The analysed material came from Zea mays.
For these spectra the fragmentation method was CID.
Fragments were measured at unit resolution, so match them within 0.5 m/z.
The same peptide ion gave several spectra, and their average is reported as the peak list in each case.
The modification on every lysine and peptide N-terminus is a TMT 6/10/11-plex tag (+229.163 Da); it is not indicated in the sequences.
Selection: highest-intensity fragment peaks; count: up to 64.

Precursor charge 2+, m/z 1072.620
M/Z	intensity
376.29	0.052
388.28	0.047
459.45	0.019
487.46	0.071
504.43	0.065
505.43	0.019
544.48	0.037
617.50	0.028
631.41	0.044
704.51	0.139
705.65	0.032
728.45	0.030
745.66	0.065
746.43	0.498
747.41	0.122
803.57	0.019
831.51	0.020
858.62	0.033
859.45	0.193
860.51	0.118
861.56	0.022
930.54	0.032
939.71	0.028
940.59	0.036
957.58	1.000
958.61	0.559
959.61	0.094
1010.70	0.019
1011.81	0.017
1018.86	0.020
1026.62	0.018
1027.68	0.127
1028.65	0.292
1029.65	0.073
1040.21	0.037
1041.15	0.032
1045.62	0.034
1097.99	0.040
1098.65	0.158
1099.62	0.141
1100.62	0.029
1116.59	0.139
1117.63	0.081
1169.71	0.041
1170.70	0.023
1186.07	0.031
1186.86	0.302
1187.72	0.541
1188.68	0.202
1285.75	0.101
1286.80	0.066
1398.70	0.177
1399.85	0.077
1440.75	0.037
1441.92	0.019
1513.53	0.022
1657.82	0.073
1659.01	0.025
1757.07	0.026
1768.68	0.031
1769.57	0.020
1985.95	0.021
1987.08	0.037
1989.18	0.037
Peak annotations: y1 +K 376.29 | y2 +Q 504.43 | y3 +L 617.50 | y4 +S 704.51 | y5 +V 803.57 | y7 +PG 957.58 | y8 +A 1028.65 | y10 +SA 1186.86 | y11 +V 1285.75 | y12 +I 1398.70 | y15 +GSD 1657.82 | y16 +V 1757.07 | b2 +AS 388.28 | b4 +VG 544.48 | b5 +S 631.41 | b6 +D 746.43 | b7 +I 859.45 | b9 +VS 1045.62 | b10 +A 1116.59 | b11 +A 1187.72 | b14 +PGV 1440.75 | y7-H2O 939.71 | y8-H2O 1010.70 | b6-H2O 728.45 | b9-H2O 1027.68 | b10-H2O 1098.65 | a7 831.51 | a8 930.54 | y2 isotope 505.43 | y4 isotope 705.65 | b6 isotope 747.41 | y8 isotope 1029.65 | b10 isotope 1117.63 | b11 isotope 1188.68 | y11 isotope 1286.80 | y12 isotope 1399.85 | b14 isotope 1441.92 | y15 isotope 1659.01
Peptide: ASVGSDIVSAAPGVSLQK (confidence 0.99)
Elemental formula: C88[13C]8H164N22[15N]2O30; Explained intensity: 76%